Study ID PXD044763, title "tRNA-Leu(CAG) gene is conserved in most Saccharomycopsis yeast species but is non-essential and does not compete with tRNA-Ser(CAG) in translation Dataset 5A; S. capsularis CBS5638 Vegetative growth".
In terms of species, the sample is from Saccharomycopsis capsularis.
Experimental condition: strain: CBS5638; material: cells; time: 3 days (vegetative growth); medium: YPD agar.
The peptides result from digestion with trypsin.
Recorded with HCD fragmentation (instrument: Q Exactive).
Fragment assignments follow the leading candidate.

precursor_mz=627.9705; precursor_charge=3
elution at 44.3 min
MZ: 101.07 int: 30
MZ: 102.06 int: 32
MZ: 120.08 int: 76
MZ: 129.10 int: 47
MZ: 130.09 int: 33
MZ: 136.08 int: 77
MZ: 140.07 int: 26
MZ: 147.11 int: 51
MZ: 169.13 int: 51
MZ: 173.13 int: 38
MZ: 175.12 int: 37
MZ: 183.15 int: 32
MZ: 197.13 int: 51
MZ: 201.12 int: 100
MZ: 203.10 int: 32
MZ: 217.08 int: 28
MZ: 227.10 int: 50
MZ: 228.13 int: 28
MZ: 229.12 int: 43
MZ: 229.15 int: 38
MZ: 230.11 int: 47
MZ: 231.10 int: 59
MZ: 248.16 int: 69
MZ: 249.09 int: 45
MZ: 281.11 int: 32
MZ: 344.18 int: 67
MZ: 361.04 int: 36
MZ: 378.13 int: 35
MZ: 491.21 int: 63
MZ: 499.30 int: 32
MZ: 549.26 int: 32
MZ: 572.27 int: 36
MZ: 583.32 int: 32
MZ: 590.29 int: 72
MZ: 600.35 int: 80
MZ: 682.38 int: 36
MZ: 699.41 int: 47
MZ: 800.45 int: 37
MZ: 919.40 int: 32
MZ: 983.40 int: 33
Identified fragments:
y1	147.11
y2	248.16
y4	549.26
y8	983.40
b2	249.09
b3	378.13
b4	491.21
b5	590.29
y1-H2O	129.10
y1-NH3	130.09
b5-H2O	572.27
int(TEL)	344.18
E immonium	102.06
First choice: M[Oxidation]TELVPVLSEAM[Oxidation]WDTK - 0.99
Modified residues: oxidation on M1 and oxidation on M12; Chemical formula: C82H132N18O28S2; Monoisotopic mass: 1880.8900 Da; Precursor error: -0.2 ppm; Intensity explained: 34%; Bond coverage: 8 of 15; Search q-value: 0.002; From protein: Translation elongation factor EF-3 (DASC09_002270, A0AAV5QDZ7); Location: 169-184; Observed mass: 1880.890 Da; Residues the ladder does not order: M1-T2, P6-L8, S9-M12, W13-D14